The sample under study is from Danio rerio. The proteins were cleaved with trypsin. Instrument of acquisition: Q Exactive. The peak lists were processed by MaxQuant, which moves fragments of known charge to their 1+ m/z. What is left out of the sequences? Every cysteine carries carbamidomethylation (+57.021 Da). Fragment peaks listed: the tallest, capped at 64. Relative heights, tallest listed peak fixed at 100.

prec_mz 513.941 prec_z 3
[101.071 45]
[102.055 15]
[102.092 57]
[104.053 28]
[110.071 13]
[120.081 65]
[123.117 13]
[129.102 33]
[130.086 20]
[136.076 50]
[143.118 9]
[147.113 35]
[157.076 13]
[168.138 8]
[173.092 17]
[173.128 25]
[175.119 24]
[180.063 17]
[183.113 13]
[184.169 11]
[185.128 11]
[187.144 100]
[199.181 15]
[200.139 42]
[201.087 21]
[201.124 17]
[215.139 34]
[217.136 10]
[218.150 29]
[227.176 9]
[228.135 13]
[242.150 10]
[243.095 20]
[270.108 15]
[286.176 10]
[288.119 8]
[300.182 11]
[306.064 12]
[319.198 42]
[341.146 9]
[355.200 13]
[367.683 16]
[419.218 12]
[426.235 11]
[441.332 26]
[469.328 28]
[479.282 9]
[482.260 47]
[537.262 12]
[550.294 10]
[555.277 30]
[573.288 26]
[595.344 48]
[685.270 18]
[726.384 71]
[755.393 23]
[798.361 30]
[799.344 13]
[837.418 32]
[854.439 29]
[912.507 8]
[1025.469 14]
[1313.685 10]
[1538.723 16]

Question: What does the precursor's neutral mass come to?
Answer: Using (m/z − 1.00728) × 3, the mass is 1538.801 Da.

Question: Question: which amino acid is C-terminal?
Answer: Lysine, symbol K.

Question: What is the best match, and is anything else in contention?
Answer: TLAESALQMLYTAK, probability 0.99

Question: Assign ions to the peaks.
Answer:
147.113  y1
218.150  y2
319.198  y3
482.260  y4
595.344  y5
726.384  y6
854.439  y7
215.139  b2
286.176  b3
573.288  b6
129.102  y1-H2O
130.086  y1-NH3
200.139  y2-H2O
201.124  y2-NH3
837.418  y7-NH3
555.277  b6-H2O
187.144  a2
173.092  internal TA
185.128  internal LA
201.087  internal AE
242.150  internal LQ
270.108  internal AES-H2O
288.119  internal AES
101.071  imm(Q)
102.055  imm(E)
104.053  imm(M)
136.076  imm(Y)